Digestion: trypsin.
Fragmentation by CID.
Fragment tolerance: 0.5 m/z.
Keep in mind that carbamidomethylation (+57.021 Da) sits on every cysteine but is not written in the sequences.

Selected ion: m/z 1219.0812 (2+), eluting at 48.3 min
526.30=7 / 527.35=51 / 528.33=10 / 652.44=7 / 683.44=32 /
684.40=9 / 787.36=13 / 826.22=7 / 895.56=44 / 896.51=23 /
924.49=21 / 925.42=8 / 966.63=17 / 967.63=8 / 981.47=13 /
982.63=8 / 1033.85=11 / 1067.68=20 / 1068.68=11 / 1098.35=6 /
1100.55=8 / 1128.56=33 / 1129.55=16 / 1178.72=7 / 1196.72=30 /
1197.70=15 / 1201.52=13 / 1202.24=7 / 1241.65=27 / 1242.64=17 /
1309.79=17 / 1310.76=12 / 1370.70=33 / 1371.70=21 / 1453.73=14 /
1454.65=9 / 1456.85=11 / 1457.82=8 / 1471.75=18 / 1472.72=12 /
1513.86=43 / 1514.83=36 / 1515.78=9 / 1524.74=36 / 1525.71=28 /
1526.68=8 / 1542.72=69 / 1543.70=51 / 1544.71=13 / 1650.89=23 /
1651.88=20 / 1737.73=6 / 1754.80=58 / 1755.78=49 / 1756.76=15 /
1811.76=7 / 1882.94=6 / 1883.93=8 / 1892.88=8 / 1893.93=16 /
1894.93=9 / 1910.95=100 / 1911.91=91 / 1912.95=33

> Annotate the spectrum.
y5 at 527.35, y7 at 683.44, y9 at 895.56, y10 at 966.63, y11 at 1067.68, y12 at 1196.72, y13 at 1309.79, y14 at 1456.85, y15 at 1513.86, y16 at 1650.89, y16(2+) at 826.22, y20(2+) at 1033.85, y21(2+) at 1098.35, b7 at 787.36, b8 at 924.49, b9 at 981.47, b10 at 1128.56, b11 at 1241.65, b12 at 1370.70, b13 at 1471.75, b14 at 1542.72, b16 at 1754.80, b17 at 1811.76, b18 at 1910.95, y12-H2O at 1178.72, b5-H2O at 526.30, b13-H2O at 1453.73, b14-H2O at 1524.74, b16-NH3 at 1737.73, b18-H2O at 1892.88, a10 at 1100.55, a18 at 1882.94, b18-NH3 or y18 at 1893.93, y5+i at 528.33, y7+i at 684.40, b8+i at 925.42, y10+i at 967.63, b9+i at 982.63, y11+i at 1068.68, b10+i at 1129.55, y12+i at 1197.70, b11+i at 1242.64, y13+i at 1310.76, b12+i at 1371.70, b13-H2O+i at 1454.65, y14+i at 1457.82, b13+i at 1472.72, y15+i at 1514.83, b14+i at 1543.70, y16+i at 1651.88, b16+i at 1755.78, b18+i at 1911.91

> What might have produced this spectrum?
[Acetyl]-AEETANEHGFIETAPDGVPSVPK
Confidence: high

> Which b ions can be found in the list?
b7, b8, b9, b10, b11, b12, b13, b14, b16, b17 and b18.

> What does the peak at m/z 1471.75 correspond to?
The signal at m/z 1471.75 corresponds to b13, namely the first 13 residues (AEETANEHGFIET), charge 1+.

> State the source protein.
RRM domain-containing protein (CHLRE_14g628100v5, A0A2K3CYH8), residues 2 to 24.

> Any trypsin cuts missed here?
No site was missed.